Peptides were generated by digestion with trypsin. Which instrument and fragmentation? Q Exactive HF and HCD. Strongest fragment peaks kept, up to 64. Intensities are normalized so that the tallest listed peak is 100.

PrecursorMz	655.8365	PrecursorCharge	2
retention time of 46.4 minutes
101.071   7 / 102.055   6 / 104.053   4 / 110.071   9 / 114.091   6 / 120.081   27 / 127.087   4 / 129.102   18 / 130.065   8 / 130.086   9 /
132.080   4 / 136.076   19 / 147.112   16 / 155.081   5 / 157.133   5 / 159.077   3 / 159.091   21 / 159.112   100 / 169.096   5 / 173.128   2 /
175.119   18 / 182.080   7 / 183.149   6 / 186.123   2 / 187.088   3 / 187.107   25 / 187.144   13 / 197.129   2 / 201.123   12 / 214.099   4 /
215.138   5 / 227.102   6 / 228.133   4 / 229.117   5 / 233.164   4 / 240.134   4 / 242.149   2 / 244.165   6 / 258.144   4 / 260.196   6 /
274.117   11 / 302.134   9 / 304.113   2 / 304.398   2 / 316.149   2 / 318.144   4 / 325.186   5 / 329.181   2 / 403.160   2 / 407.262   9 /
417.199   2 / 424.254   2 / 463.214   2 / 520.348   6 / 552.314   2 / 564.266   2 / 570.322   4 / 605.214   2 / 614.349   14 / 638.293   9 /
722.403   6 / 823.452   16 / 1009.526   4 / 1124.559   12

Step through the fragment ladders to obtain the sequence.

Precursor at m/z 655.8365 and 2+, hence neutral mass 1309.658 Da.

y series, read from the C-terminus, beginning at water plus a proton (19.018):
y1 147.112: +128.094 = K
y2 260.196: +113.084 = L/I
y3 407.262: +147.066 = F
y4 520.348: +113.086 = L/I
y6 722.403: +202.055 = a gap that fits D + S (order open)
y7 823.452: +101.049 = T
y8 1009.526: +186.074 = W
y9 1124.559: +115.033 = D
Spacing between the final y ion and MH+: 186.11 = a gap that fits S + V (order open)

For the b series, read from the N-terminus and start from a proton (1.007):
b2 187.107: +186.100 = a gap that fits S + V (order open)
b3 302.134: +115.027 = D

That gives [186.100 Da]DWT[202.055 Da]LFLK; these steps do not settle the rest. Mass does not tell L from I, so L stands for either.

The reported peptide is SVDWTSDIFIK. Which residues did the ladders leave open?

SV accounts for the 186.100 gap (calc. 186.100).
SD accounts for the 202.055 gap (calc. 202.059).
Its calculated mass is 1309.655 Da, and the precursor gives 1309.658.

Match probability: 0.99
Explained peaks: 147.11: y1 +K; 260.20: y2 +I; 407.26: y3 +F; 520.35: y4 +I; 722.40: y6 +SD; 823.45: y7 +T; 1009.53: y8 +W; 1124.56: y9 +D; 187.11: b2 +SV; 302.13: b3 +D; 129.10: y1-H2O; 130.09: y1-NH3; 169.10: b2-H2O; 159.11: a2; 201.12: int DI-CO; 229.12: int DI; 304.11: int TSD; 316.15: int SDI; 403.16: int DWT; 417.20: int TSDI; 463.21: int SDIF; 120.08: immonium F; 159.09: immonium W